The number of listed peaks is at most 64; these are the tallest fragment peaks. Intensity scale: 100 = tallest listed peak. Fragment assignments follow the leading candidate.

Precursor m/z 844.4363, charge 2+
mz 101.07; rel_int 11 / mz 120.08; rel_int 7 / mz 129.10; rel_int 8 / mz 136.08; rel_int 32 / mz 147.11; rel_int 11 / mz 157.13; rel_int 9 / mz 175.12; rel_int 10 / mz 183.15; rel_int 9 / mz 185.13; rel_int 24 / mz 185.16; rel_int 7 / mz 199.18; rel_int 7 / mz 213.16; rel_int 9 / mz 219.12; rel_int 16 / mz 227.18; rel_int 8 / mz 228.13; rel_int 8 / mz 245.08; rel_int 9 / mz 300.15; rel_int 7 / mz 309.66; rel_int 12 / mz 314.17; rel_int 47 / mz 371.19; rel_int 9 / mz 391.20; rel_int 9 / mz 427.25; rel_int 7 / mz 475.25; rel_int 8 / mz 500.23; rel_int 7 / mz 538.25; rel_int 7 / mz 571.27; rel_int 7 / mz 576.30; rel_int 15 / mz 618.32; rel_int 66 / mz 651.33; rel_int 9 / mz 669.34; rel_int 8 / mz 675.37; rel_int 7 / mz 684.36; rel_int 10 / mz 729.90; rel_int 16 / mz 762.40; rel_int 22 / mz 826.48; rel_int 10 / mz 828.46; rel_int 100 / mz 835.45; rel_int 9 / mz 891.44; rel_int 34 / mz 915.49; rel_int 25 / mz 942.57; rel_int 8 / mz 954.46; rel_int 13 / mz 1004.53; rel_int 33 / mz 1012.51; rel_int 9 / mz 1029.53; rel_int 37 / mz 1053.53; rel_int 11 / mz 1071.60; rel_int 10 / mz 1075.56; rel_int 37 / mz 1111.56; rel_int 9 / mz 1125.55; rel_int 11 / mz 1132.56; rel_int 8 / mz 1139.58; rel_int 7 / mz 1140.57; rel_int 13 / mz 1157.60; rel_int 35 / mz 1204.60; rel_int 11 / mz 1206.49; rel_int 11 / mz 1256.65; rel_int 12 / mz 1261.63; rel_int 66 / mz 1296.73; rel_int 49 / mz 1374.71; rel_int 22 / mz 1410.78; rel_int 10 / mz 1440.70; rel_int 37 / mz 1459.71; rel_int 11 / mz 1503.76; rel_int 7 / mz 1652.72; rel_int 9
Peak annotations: immonium Q at 101.07, y1-H2O at 129.10, y1 at 147.11, a2 at 157.13, b2 at 185.13, internal-ELG at 300.15, b3 at 314.17, internal-AELG at 371.19, b4 at 427.25, y4 at 475.25, y5 at 576.30, y6 at 675.37, b7 at 684.36, y7 at 762.40, y8 at 891.44, y9 at 1004.53, y10 at 1075.56, y11 at 1204.60, y12 at 1261.63, y13 at 1374.71, y14 at 1503.76
Top hit: IAELGEALESVTAEQK (prob. 0.90)
Modified residues: none; Error: -5.7 ppm; Share of listed intensity explained: 36%; Bond coverage: 12 of 15; Neutral mass: 1686.858 Da; Order taken from the database: I1-A2, A13-Q15

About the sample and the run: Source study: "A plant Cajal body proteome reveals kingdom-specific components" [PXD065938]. The biological material was derived from Nicotiana benthamiana. The sample: material: leaf nuclear fractions and isolated Cajal bodies; extract: fluorescence-activated sorted nuclei and particles, crosslink reversed; method: label-free, Orbitrap Exploris 480, top20 HCD; pooled peak list. The peptides come from proteins digested with trypsin. Peaks come from MaxQuant's processed lists, in which most multiply charged fragments are given as 1+.